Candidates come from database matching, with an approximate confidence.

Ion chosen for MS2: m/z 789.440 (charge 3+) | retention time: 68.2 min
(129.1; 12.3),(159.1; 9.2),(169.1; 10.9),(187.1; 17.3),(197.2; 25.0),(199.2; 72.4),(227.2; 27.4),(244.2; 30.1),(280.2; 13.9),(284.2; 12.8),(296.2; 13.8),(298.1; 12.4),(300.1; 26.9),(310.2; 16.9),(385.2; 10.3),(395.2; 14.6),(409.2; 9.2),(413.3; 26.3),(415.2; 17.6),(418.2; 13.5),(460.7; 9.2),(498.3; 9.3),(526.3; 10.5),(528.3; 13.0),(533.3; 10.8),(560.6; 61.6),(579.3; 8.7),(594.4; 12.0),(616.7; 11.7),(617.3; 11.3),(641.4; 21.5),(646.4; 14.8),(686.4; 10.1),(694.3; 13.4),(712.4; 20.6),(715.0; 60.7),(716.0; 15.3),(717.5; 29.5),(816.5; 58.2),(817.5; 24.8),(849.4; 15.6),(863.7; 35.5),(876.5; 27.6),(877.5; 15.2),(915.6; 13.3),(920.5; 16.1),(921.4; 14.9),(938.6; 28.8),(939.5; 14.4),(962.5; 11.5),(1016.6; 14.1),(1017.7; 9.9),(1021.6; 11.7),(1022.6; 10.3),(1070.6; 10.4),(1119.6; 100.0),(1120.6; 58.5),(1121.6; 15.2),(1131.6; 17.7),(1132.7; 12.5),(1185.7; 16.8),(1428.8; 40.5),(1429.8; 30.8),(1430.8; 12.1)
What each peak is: 244.2 [y2 +PK], 594.4 [y5 +HNV], 1022.6 [y9], 1119.6 [y10 +P], 560.6 [y10²⁺], 617.3 [y11²⁺ +I], 1428.8 [y13 +PV], 715.0 [y13²⁺], 863.7 [y16²⁺ +PTV], 1070.6 [y20²⁺], 227.2 [b2 +LI], 284.2 [b3 +G], 413.3 [b4 +E], 526.3 [b5 +L], 641.4 [b6 +D], 938.6 [b9 +PTV], 129.1 [y1-H2O], 395.2 [b4-H2O], 920.5 [b9-H2O], 199.2 [a2], 498.3 [a5], 939.5 [b9 M+1], 1120.6 [y10 M+1], 1429.8 [y13 M+1]
Peptide candidates:
1) LIGELDPTVPVIPNNSIHNVPK | almost certain
Calculated mass: 2365.3005 Da | Cleavages seen: 11 of 21 | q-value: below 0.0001 | Protein match: RecQ-mediated genome instability protein 1 (Rmi1, Q9D4G9) | Protein's organism: Mus musculus

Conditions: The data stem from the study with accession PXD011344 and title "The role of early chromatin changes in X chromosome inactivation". Origin (species): Mus musculus. Experimental condition: strain: TX1072 female embryonic stem cell line or derived clone; material: embryonic stem cell nuclear extract; extract: anti-FLAG immunoprecipitation, on-bead digest. Digest: trypsin. Note that the data were acquired on Orbitrap Fusion with HCD fragmentation. Fragments were measured at unit resolution, so match them within 0.5 m/z.